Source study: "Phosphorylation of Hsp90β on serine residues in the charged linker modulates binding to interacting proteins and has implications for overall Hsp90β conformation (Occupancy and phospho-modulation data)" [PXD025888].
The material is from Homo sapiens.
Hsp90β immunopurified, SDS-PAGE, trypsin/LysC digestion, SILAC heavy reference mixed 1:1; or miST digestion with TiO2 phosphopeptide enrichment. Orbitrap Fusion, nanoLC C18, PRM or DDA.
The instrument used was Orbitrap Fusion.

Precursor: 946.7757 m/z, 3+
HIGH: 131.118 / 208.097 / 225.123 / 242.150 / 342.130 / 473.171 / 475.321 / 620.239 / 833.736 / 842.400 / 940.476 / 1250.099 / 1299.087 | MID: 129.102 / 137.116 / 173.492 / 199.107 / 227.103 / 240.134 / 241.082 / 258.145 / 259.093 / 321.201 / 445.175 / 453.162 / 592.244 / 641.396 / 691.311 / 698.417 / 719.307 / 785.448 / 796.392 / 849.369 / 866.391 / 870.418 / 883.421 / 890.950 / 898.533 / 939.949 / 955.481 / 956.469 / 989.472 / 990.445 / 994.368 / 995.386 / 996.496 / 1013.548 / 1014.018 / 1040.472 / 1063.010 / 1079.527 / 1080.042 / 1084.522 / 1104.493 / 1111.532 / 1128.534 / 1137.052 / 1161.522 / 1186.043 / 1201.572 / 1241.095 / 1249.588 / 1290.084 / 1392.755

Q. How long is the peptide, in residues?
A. Number of residues: 24.

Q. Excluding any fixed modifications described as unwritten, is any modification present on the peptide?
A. Yes, as follows: carbamidomethylation on C9, a heavy SILAC label on K14, phosphorylation on S20, a heavy SILAC label on K23 and a heavy SILAC label on K24.

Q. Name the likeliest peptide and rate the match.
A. IQPEDMFVC[Carbamidomethyl]DINEK[Label:13C(6)15N(2)]DISGPS[Phospho]PSK[Label:13C(6)15N(2)]K[Label:13C(6)15N(2)]
Confidence: 0.98
Close rivals: none

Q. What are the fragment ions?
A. 137.116 = y1-H2O, 199.107 = int(PE-CO), 225.123 = b2-NH3, 227.103 = int(PE), 240.134 = int(ISG-H2O), 242.150 = b2, 258.145 = int(ISG), 321.201 = int(PSK[Label:13C(6)15N(2)]), 342.130 = int(PED), 473.171 = int(PEDM), 475.321 = y4, 620.239 = int(PEDMF), 641.396 = y6-H3PO4, 698.417 = y7-H3PO4, 719.307 = int(PEDMFV), 785.448 = y8-H3PO4, 796.392 = y7, 866.391 = y8-NH3, 883.421 = y8, 890.950 = y16-H3PO4++, 898.533 = y9-H3PO4, 939.949 = y16++, 940.476 = y17-H3PO4++, 989.472 = y17++, 996.496 = y9, 1013.548 = y10-H3PO4, 1014.018 = y18-H3PO4++, 1063.010 = y18++, 1079.527 = y19-H3PO4++, 1080.042 = y19-H3PO4++ isotope, 1111.532 = y10, 1128.534 = y19++, 1137.052 = y20-H3PO4++, 1186.043 = y20++, 1201.572 = y21-H3PO4++, 1250.099 = y22-H3PO4++, 1290.084 = y22-H2O++, 1299.087 = y22++, 1392.755 = y13-H3PO4

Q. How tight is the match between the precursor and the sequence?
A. Referenced to the computed m/z of 946.7766, the error is -0.9 ppm.

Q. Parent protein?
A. Methylthioribulose-1-phosphate dehydratase (APIP, Q96GX9), residues 68 to 91.

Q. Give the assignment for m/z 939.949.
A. The ion y16++ accounts for m/z 939.949: the last 16 residues (CDINEKDISGPSPSKK), charge 2+.